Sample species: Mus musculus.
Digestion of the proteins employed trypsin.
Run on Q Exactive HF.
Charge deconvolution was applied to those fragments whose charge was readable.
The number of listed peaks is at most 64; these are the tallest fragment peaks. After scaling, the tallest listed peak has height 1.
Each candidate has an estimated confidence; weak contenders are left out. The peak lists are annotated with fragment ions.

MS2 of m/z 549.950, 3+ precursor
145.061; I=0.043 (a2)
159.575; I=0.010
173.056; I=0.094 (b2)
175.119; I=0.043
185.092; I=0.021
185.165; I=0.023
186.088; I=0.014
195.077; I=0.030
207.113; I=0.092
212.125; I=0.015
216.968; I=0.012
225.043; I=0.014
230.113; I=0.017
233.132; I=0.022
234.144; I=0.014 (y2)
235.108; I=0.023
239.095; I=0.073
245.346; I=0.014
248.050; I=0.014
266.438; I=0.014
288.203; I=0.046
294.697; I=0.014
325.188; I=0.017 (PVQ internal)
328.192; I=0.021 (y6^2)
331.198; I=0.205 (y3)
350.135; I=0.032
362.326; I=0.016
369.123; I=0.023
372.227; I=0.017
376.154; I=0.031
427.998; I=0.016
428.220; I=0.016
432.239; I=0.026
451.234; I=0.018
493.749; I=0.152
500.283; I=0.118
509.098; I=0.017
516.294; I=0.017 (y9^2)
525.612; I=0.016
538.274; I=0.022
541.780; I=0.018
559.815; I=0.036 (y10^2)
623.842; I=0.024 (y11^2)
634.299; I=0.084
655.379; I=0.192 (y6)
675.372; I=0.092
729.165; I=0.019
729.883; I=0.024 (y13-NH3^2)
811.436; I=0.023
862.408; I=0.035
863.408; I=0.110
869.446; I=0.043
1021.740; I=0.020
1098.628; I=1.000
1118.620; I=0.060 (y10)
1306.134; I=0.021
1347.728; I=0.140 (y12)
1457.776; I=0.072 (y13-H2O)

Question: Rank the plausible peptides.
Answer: GDQTQSTFKPVQPSK
Posterior probability: 99%

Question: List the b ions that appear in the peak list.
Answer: b2.